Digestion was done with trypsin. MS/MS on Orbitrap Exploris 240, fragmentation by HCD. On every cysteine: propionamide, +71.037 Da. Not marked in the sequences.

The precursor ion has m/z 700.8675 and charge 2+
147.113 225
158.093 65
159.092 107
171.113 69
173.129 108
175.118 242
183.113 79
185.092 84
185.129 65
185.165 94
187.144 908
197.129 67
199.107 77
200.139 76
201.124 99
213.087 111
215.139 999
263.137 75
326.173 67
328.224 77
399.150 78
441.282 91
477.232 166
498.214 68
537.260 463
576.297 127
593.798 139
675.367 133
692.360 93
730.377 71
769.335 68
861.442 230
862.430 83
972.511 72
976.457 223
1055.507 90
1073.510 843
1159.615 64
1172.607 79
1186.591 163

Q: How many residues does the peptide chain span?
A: A total of 14 residues.

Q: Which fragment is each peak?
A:
  147.113 y1 +K
  477.232 y5
  576.297 y6 +V
  675.367 y7 +V
  861.442 y9 +GE
  976.457 y10 +D
  1073.510 y11 +P
  537.260 y11^2
  1186.591 y12 +L
  593.798 y12^2
  215.139 b2 +TI
  328.224 b3 +L
  200.139 y2-H2O
  201.124 y2-NH3
  1055.507 y11-H2O
  197.129 b2-H2O
  187.144 a2
  692.360 parent-NH3^2
  185.092 internal PD-CO
  213.087 internal PD
  326.173 internal LPD
  399.150 internal PDGE

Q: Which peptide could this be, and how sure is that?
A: {"TILPDGEVVGDSAK": "near certain"}

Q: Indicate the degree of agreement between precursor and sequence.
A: Using the theoretical m/z of 700.8670, one obtains an error of +0.7 ppm.